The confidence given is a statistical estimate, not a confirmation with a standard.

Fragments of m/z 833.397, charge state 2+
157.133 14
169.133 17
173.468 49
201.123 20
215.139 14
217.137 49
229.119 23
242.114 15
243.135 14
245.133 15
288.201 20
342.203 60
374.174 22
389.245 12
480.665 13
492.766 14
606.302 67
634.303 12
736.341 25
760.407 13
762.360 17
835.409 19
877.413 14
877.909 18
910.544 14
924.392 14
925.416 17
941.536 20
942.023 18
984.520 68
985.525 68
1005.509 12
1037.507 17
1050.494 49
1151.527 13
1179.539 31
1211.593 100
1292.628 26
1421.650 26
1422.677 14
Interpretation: LMELESQVWC[Carboxymethyl]LEK
Assignment confidence: high
Next best: n/a
PTMs: carboxymethylation on C10
Formula: C73H116N16O24S2
Theoretical neutral mass: 1664.7790 Da
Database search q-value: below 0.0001
Measured neutral mass: 1664.779 Da
Order taken from the database: L1-M2, S6-Q7, W9-C10, L11-K13
Peak assignments: 217.137 -> a2, 245.133 -> b2, 374.174 -> b3, 389.245 -> y3, 736.341 -> y5, 835.409 -> y6, 1050.494 -> y8, 1179.539 -> y9, 1292.628 -> y10, 1421.650 -> y11

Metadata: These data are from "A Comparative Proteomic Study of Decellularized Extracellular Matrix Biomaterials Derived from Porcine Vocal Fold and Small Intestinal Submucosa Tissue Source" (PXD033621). The sample originates from Sus scrofa. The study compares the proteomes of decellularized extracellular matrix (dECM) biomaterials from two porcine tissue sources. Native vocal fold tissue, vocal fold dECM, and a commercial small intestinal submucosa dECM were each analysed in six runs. Recorded for this sample: material: vocal fold; treatment: decellularized. Protease for the digest: trypsin. The measurements were made on Orbitrap Fusion.